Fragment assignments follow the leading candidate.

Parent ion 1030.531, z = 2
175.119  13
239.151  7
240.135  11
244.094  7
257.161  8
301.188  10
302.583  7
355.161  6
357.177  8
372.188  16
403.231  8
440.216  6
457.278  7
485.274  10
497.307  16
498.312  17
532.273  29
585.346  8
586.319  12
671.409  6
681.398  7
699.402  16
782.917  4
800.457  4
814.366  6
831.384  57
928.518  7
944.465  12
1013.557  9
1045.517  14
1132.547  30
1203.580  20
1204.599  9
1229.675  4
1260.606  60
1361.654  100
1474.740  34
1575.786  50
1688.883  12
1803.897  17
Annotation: 175.119 = y1; 239.151 = b2-H2O; 240.135 = b2-NH3; 244.094 = internal QD; 257.161 = b2; 355.161 = b3-NH3; 357.177 = internal QDI; 372.188 = b3; 403.231 = y3; 457.278 = a4; 485.274 = b4; 532.273 = y4; 586.319 = b5; 671.409 = a6; 681.398 = b6-H2O; 699.402 = b6; 800.457 = b7; 814.366 = y7-NH3; 831.384 = y7; 928.518 = b9; 944.465 = y8; 1045.517 = y9; 1132.547 = y10; 1203.580 = y11; 1229.675 = b12; 1260.606 = y12; 1361.654 = y13; 1474.740 = y14; 1575.786 = y15; 1688.883 = y16; 1803.897 = y17
Peptide matches:
1. KQDITITGASTLPSDEVER [0.99]
Mods: none; Monoisotopic mass: 2059.0433 Da; Intensity explained: 87%; Backbone bonds with an ion: 14 of 18; Source protein: Stromal 70 kDa heat shock-related protein, chloroplastic (KK1_017786, A0A151T835); Location: 540-558; Taxon: Cajanus cajan; Precursor neutral mass: 2059.047 Da; Order not fixed by the main ion series: K1-Q2, P13-D15, V17-E18

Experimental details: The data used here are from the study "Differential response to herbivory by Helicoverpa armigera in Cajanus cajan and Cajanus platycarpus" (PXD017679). Sample from Cajanus cajan. Recorded for this sample: material: leaf. Digestion was done with trypsin. Analysis was carried out on Q Exactive HF.